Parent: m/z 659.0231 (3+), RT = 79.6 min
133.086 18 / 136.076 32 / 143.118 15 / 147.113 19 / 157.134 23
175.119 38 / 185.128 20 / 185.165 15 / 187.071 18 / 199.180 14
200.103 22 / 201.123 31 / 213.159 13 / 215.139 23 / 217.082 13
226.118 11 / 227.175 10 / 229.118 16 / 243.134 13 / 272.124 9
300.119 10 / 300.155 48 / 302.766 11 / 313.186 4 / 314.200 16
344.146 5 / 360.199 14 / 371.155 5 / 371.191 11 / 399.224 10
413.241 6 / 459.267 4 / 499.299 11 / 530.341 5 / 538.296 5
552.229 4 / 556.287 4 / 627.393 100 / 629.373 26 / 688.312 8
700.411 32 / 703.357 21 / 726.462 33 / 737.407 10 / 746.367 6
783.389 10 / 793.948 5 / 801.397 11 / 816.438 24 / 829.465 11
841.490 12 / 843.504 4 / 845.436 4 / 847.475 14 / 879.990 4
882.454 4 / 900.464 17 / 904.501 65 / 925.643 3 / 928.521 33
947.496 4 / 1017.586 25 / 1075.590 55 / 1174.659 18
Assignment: TN(+0.98)TALADLVFSDVPGRVAK, very high, 98%
Intensity explained: 46% | Bonds covered: 13 of 18 | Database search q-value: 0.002 | Observed mass: 1974.047 Da
Peak annotations: 627.393 y6 | 1075.590 y10 | 300.155 internal-LAD | 928.521 y9 | 726.462 y7 | 201.123 y2-NH3 | 147.113 y1 | 1174.659 y11 | 900.464 b9 | 314.200 y6++ | 217.082 b2 | 841.490 y8 | 829.465 y16++ | 801.397 b8 | 371.191 internal-ALAD | 783.389 b8-H2O | 737.407 y14++ | 399.224 internal-ADLV | 300.119 b3-H2O | 688.312 b7 | 413.241 internal-LADL | 530.341 y5 | 538.296 y10++ | 793.948 y15++ | 371.155 b4-H2O | 879.990 y17++ | 882.454 b9-H2O

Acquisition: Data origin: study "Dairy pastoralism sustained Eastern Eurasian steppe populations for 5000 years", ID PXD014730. Ancient dental calculus from individuals at archaeological sites in the Eastern Eurasian steppe was analysed by shotgun proteomics to detect dietary milk proteins. The aim was to date the onset of ruminant and horse dairying across about 5000 years. Proteins were cut into peptides with trypsin. Instrument for these spectra: Q Exactive.